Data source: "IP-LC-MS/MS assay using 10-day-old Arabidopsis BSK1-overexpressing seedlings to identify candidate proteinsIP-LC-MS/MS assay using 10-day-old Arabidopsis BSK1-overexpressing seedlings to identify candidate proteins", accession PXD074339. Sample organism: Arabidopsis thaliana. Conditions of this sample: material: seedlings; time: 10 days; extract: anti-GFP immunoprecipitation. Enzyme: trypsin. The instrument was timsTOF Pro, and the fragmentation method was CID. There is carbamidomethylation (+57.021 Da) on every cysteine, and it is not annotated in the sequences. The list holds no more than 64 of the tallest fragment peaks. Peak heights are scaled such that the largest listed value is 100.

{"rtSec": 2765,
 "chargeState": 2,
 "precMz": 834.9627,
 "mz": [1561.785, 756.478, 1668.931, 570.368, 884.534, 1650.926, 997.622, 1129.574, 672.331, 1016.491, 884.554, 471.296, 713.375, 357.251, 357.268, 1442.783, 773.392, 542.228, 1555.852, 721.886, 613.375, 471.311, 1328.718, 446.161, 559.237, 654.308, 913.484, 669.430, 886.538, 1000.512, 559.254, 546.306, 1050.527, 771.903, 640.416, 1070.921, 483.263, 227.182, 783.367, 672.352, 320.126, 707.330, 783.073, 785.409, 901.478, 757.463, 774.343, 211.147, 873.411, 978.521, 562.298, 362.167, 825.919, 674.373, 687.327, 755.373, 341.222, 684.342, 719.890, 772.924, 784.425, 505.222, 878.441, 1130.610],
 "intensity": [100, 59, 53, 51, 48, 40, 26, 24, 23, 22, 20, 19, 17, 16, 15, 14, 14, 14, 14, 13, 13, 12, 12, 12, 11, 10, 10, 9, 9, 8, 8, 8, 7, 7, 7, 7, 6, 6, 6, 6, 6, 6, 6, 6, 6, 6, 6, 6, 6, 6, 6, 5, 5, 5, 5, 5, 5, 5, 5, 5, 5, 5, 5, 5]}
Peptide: IINSDEIQSVVNPIK - very high, 99%
Modifications: none; Molecular formula: C73H125N19O25; Mass error: +0.9 ppm; Explained intensity: 46%
Matched peaks: 227.182 [b2], 341.222 [b3], 357.251 [y3], 471.296 [y4], 570.368 [y5], 654.308 [b6-H2O], 669.430 [y6], 672.331 [b6], 713.375 [y13-NH3(2+)], 721.886 [y13(2+)], 756.478 [y7], 785.409 [b7], 884.534 [y8], 913.484 [b8], 997.622 [y9], 1000.512 [b9], 1328.718 [y12], 1442.783 [y13], 1555.852 [y14], 1668.931 [p]